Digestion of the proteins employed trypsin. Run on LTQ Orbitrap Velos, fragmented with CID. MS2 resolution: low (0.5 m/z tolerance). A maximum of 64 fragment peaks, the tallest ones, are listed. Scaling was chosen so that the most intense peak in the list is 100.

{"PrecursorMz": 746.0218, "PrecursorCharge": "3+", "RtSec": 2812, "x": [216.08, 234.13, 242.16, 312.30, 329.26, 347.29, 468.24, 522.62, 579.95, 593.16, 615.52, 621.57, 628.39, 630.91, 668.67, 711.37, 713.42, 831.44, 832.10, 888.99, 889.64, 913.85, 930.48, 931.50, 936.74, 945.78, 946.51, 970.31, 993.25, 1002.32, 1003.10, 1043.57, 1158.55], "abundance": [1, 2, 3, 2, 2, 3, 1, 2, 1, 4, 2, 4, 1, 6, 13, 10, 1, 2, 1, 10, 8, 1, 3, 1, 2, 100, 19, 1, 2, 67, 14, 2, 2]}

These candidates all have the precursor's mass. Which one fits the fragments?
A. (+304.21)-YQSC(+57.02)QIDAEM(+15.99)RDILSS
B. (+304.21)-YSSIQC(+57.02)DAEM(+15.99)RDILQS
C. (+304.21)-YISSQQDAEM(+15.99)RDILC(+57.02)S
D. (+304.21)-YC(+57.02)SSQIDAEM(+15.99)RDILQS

Answer: D ((+304.21)-YC(+57.02)SSQIDAEM(+15.99)RDILQS). Series b and y, matched ions: 1 for A, 9 for B, 2 for C and 11 for D.

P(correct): 99%
Peak labels: 234.13 [y2]; 329.26 [y3-H2O]; 347.29 [y3]; 628.39 [b2]; 831.44 [b11²⁺]; 888.99 [b12²⁺]; 930.48 [b5]; 931.50 [b5 13C]; 945.78 [b13²⁺]; 1002.32 [b14²⁺]; 1043.57 [b6]; 1158.55 [b7]